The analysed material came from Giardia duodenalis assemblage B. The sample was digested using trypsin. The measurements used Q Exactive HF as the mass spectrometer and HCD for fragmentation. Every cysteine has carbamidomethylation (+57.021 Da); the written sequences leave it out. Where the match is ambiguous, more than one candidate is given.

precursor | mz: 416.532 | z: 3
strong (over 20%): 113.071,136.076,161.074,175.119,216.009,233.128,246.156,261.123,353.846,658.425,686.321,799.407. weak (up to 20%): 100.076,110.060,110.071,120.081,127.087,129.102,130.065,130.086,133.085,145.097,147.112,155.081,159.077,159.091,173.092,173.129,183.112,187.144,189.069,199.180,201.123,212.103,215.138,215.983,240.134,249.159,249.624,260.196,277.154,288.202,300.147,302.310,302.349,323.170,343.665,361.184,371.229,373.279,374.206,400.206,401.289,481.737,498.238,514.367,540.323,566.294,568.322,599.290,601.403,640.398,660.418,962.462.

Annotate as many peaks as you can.
y1+ (175.12), y2+ (246.16), y3+ (361.18), y4+ (498.24), y4++ (249.62), y5+ (599.29), y5++ (300.15), y6+ (686.32), y6++ (343.67), y7+ (799.41), y7++ (400.21), y8+ (962.46), y8++ (481.74), y9+++ (353.85), b2+ (189.07), a2+ (161.07), int PYL (374.21), H immonium (110.07), Y immonium (136.08)

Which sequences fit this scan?
1. GMPYLSTHDAR (0.99)